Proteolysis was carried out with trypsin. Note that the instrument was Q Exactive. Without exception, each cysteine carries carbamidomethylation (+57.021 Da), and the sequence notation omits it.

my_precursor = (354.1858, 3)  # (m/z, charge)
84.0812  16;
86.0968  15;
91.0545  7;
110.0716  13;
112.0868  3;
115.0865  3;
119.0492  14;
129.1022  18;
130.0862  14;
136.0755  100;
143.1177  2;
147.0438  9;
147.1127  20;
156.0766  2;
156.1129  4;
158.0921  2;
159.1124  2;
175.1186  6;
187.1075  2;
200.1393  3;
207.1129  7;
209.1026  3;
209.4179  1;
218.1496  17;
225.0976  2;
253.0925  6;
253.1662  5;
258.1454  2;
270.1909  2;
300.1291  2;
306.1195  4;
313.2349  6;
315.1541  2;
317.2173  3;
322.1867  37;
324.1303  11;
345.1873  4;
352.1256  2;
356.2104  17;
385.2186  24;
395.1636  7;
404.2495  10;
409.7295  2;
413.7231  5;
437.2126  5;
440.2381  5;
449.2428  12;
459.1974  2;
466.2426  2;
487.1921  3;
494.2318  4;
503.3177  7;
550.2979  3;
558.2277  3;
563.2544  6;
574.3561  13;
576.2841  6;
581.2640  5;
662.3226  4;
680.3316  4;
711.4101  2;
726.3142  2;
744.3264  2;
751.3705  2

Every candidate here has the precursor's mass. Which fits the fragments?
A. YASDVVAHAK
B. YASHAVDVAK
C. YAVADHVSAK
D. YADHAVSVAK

Option D. The matched b and y ions number 4 for A, 9 for B, 5 for C and 14 for D.

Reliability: 99%
Ions assigned:
- 147.11: y1 +K
- 218.15: y2 +A
- 317.22: y3 +V
- 159.11: y3++
- 404.25: y4 +S
- 503.32: y5 +V
- 574.36: y6 +A
- 711.41: y7 +H
- 356.21: y7++
- 413.72: y8++ +D
- 449.24: y9++ +A
- 487.19: b4
- 558.23: b5 +A
- 744.33: b7 +VS
- 129.10: y1-H2O
- 130.09: y1-NH3
- 200.14: y2-H2O
- 440.24: y9-H2O++
- 726.31: b7-H2O
- 207.11: a2
- 459.20: a4
- 187.11: internal VS
- 209.10: internal HA
- 225.10: internal DH-CO
- 253.09: internal DH
- 258.15: internal AVS
- 324.13: internal ADH
- 395.16: internal ADHA
- 84.08: Imm-K-NH3
- 110.07: Imm-H
- 136.08: Imm-Y